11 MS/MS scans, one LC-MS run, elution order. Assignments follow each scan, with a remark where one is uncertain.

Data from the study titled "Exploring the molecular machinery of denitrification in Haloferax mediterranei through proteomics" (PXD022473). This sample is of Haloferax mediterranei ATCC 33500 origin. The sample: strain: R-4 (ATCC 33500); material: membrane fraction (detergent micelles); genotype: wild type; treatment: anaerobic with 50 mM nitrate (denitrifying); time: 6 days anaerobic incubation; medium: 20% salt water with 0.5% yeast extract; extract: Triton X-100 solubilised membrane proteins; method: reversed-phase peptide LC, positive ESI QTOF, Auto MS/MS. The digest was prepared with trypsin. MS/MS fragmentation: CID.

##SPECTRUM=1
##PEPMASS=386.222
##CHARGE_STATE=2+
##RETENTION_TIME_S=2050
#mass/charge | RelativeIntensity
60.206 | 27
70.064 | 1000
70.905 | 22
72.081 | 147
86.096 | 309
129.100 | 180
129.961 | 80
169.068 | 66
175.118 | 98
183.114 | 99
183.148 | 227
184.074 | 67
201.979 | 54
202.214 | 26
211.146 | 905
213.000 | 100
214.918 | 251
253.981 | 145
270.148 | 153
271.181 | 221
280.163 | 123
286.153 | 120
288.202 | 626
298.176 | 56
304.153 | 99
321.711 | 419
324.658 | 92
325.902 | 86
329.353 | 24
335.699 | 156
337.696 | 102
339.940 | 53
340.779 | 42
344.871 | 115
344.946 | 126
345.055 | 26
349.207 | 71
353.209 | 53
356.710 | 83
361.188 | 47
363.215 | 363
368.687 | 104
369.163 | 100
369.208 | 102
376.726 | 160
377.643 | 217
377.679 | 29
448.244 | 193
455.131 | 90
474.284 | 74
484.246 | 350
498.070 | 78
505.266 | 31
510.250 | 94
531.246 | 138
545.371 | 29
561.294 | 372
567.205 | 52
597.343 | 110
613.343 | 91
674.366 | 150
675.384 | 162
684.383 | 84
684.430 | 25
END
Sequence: PLSADLR (high, 95%)
Assigned peaks: {"y1": 175.118, "y2": 288.202, "y5": 561.294, "y6++": 337.696, "b2": 211.146, "b3": 298.176, "b4": 369.208, "b5": 484.246, "y2-NH3": 271.181, "b3-H2O": 280.163, "a2": 183.148, "imm. P": 70.064, "imm. L/I": 86.096}

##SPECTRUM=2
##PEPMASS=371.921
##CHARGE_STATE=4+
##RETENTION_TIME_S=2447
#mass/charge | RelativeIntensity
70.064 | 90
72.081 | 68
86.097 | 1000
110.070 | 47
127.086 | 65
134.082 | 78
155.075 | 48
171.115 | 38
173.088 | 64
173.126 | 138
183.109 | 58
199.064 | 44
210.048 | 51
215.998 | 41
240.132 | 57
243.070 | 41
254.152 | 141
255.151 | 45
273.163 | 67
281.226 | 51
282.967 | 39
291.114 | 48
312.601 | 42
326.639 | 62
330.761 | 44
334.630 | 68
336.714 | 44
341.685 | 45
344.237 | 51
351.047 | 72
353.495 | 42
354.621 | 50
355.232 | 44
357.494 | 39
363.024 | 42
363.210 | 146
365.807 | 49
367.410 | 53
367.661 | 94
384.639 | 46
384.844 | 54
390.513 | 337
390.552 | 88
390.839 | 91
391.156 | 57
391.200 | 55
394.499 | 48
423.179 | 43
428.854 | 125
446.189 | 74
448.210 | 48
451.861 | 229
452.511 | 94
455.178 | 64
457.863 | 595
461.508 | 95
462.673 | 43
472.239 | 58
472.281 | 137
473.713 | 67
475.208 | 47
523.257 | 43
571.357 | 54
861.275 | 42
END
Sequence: unassigned

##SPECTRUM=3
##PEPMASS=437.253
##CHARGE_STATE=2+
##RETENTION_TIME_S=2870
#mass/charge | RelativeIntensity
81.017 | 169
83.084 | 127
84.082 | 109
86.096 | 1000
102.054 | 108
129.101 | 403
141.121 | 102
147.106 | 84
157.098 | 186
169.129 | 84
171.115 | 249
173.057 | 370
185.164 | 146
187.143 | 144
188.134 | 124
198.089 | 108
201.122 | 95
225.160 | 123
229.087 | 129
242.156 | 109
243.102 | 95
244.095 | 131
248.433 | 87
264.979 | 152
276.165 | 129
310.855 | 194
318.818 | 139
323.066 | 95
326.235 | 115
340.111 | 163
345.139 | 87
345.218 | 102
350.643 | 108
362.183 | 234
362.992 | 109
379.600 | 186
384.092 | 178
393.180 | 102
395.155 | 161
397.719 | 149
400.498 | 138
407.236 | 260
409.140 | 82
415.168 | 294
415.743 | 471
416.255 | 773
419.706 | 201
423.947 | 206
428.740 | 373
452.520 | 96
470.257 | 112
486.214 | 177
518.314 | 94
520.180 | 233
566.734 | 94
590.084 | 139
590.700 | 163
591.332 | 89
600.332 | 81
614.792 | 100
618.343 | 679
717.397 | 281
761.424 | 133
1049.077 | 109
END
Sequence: no confident match

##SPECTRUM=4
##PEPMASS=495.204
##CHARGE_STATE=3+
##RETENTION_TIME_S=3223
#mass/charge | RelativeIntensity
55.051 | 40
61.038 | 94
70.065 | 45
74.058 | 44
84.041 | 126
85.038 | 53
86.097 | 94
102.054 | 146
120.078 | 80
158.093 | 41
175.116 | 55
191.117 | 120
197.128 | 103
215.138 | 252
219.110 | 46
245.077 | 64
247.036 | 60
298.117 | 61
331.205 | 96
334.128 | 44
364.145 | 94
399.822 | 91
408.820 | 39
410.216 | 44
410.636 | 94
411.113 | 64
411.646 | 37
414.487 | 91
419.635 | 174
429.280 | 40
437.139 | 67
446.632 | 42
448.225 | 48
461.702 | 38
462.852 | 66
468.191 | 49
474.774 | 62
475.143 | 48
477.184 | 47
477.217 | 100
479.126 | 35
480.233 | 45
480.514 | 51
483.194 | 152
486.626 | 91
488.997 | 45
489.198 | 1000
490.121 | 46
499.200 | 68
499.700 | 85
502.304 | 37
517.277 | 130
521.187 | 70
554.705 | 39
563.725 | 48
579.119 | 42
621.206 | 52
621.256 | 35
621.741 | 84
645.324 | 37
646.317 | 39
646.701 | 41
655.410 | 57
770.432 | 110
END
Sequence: ELDEPTDEWGVR plus a potassium ion in place of a proton (+37.956 Da), site not determined (low, 40%)
Assigned peaks: {"y1": 175.116, "y3": 331.205, "y4": 517.277, "y5": 646.317, "y8++": 480.233, "y9++": 563.725, "y10++": 621.256, "y1-NH3": 158.093, "a1": 102.054, "a2": 215.138, "p-H2O+++": 489.198, "imm. P": 70.065, "imm. T": 74.058, "imm. L/I": 86.097}

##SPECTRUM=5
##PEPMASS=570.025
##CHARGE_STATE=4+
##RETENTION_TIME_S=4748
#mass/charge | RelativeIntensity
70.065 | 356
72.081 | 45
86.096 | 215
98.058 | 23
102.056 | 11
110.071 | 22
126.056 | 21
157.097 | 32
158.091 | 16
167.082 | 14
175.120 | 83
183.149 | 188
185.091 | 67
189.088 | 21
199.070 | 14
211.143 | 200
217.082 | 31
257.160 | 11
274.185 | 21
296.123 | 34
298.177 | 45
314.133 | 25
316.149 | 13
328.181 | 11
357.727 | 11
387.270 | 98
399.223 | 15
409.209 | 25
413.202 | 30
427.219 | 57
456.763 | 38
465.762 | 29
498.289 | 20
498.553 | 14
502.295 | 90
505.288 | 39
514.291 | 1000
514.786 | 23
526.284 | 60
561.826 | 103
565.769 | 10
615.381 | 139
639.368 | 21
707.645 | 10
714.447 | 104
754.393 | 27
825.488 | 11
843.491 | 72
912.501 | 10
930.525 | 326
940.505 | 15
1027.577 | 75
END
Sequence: none found

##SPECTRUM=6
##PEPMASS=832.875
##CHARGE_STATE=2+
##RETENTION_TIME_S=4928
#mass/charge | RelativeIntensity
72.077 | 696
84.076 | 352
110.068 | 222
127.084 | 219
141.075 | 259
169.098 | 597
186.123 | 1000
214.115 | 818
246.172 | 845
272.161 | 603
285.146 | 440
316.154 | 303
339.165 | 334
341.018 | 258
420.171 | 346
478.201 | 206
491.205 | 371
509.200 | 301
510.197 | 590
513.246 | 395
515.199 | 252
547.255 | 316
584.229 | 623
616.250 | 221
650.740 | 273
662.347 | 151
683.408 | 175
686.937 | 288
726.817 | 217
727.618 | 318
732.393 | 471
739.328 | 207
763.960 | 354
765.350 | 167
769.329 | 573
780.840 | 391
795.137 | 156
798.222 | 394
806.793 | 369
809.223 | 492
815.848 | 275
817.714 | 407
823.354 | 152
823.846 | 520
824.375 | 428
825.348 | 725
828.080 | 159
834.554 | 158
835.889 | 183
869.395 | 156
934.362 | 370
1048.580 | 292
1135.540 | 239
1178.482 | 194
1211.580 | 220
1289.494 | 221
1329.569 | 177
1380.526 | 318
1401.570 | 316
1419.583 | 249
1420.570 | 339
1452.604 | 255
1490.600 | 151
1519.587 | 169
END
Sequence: no reliable match

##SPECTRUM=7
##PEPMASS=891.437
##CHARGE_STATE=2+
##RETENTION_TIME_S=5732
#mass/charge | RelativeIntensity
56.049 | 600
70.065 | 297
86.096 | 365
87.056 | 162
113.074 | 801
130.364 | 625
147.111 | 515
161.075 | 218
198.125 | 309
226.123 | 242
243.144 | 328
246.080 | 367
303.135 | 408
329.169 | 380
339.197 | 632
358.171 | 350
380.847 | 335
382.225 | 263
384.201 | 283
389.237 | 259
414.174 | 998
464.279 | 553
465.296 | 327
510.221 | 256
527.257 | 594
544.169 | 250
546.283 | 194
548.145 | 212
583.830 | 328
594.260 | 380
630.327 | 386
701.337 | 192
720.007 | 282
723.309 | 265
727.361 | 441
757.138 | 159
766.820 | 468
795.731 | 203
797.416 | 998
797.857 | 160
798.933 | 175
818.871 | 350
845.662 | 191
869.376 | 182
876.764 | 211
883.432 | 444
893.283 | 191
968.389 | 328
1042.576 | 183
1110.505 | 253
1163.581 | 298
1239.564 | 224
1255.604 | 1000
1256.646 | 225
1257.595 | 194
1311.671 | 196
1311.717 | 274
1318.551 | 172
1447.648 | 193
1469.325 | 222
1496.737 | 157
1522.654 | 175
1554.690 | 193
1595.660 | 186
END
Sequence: GMPQIPIEIDSDGFIK + a sodium ion in place of a proton (+21.982 Da) (site open) (low, 40%)
Assigned peaks: {"y1": 147.111, "y4": 464.279, "y11": 1255.604, "y13": 1496.737, "b4": 414.174, "b5": 527.257, "b14": 1522.654, "internal PQI": 339.197, "imm. P": 70.065, "imm. L/I": 86.096}

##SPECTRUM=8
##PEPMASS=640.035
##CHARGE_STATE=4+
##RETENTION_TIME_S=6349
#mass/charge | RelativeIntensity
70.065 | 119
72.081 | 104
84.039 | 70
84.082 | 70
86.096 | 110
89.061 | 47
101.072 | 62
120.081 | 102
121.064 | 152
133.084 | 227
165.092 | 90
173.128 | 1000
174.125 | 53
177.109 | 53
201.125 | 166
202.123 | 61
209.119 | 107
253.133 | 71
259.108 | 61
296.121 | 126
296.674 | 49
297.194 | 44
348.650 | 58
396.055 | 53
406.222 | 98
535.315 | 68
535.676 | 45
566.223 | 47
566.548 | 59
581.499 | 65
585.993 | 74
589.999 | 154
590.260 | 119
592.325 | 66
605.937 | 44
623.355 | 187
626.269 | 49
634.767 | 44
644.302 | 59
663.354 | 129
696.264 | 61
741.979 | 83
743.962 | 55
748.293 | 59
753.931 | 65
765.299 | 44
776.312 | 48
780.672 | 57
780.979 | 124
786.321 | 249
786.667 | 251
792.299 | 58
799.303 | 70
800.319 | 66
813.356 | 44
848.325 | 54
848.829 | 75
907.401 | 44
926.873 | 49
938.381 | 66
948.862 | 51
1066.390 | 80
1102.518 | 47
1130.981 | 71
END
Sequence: SLPSEMVSTIEDEYFQASVSTAK with a calcium ion in place of two protons (+37.947 Da) (unlocalised) (very low, 30%)
Assigned peaks: {"y4": 406.222, "y6": 592.325, "y6++": 296.674, "y7": 663.354, "y11++": 634.767, "y14++": 813.356, "y16++": 907.401, "b2": 201.125, "y11-NH3++": 626.269, "y13-NH3++": 748.293, "a2": 173.128, "imm. P": 70.065, "imm. V": 72.081, "imm. L/I": 86.096, "imm. Q": 101.072, "imm. F": 120.081}

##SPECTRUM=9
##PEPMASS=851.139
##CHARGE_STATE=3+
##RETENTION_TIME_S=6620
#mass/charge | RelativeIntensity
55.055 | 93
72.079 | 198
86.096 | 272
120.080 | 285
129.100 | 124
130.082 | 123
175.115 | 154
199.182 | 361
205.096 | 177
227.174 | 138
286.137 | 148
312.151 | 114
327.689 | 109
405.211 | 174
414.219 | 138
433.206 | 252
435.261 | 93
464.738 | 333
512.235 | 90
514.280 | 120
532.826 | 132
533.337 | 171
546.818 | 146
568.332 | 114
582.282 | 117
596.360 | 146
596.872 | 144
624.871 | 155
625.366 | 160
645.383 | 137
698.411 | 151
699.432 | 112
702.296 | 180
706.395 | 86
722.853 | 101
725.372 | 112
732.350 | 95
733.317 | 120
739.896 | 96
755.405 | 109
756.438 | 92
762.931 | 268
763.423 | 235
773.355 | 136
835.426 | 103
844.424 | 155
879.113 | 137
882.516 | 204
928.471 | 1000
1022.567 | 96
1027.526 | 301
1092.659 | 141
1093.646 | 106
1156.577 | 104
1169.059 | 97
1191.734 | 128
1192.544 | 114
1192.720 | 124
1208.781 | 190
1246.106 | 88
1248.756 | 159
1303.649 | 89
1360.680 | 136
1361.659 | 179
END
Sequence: IIIKN(+0.98)GLEPLVGFEVPVDDLVDR (high, 85%)
Assigned peaks: {"y1": 175.115, "y6": 732.350, "y8": 928.471, "y8++": 464.738, "y9": 1027.526, "y9++": 514.280, "y10": 1156.577, "y11": 1303.649, "y12": 1360.680, "y15++": 835.426, "b2": 227.174, "b8": 882.516, "b10": 1092.659, "b11": 1191.734, "b11++": 596.360, "b12": 1248.756, "b12++": 624.871, "b13++": 698.411, "b14++": 762.931, "a2": 199.182, "internal GF": 205.096, "internal N(+0.98)GL": 286.137, "internal PVD": 312.151, "internal VGFE": 433.206, "imm. V": 72.079, "imm. L/I": 86.096, "imm. F": 120.080}

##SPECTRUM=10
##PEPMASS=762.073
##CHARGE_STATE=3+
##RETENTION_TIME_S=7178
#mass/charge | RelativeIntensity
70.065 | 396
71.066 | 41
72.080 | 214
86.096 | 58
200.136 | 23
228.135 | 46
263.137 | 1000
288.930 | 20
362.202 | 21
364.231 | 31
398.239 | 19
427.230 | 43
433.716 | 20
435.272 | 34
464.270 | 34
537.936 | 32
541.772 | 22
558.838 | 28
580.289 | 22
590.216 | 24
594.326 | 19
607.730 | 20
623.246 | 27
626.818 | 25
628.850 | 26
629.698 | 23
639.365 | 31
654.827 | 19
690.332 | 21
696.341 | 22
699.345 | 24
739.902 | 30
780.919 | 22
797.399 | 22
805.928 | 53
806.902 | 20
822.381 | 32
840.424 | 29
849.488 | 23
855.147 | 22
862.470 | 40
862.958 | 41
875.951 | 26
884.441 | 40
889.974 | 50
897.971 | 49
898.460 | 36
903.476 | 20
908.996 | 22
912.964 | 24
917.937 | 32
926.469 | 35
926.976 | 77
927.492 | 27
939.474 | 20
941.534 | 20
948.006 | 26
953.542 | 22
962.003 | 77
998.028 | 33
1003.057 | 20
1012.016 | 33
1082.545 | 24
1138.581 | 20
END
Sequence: LHIAGFSTGPTPFAVNLAGAVPF (high, 90%)
Assigned peaks: {"y2": 263.137, "y3": 362.202, "b3": 364.231, "b4": 435.272, "b6": 639.365, "b9": 884.441, "b11": 1082.545, "b11++": 541.772, "b16++": 805.928, "b17++": 862.470, "b18++": 897.971, "b19++": 926.469, "b20++": 962.003, "b13-H2O++": 654.827, "b15-H2O++": 739.902, "b16-NH3++": 797.399, "internal NL-CO": 200.136, "internal NL": 228.135, "internal AVNL": 398.239, "imm. P": 70.065, "imm. V": 72.080, "imm. L/I": 86.096, "b19++ 13C": 926.976}

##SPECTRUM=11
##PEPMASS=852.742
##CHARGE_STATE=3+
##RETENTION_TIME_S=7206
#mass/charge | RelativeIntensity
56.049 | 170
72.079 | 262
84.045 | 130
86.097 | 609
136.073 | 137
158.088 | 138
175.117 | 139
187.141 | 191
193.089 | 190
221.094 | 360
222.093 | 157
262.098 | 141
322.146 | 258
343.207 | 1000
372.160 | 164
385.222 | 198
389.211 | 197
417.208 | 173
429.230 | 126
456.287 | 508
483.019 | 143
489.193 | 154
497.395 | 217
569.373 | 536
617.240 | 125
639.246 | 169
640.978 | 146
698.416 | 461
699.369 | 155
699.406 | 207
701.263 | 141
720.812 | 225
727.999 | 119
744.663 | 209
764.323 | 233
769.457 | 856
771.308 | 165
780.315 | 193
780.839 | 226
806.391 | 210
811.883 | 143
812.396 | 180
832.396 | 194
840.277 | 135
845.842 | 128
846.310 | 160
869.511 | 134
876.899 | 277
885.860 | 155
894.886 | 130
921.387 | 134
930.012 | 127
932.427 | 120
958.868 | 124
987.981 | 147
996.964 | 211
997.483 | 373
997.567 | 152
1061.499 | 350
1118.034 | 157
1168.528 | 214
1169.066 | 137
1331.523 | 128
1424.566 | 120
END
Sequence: GYTLEELQDMELDEVAELLPAR plus a sodium ion in place of a proton (+21.982 Da), site not determined (high, 90%)
Assigned peaks: {"y1": 175.117, "y3": 343.207, "y4": 456.287, "y5": 569.373, "y6": 698.416, "y7": 769.457, "y7++": 385.222, "y9": 997.567, "y14++": 811.883, "y17++": 996.964, "y18++": 1061.499, "y19++": 1118.034, "b2": 221.094, "b7": 806.391, "b11": 1331.523, "y1-NH3": 158.088, "y17-H2O++": 987.981, "b4-H2O": 417.208, "imm. V": 72.079, "imm. E-H2O": 84.045, "imm. L/I": 86.097, "imm. Y": 136.073}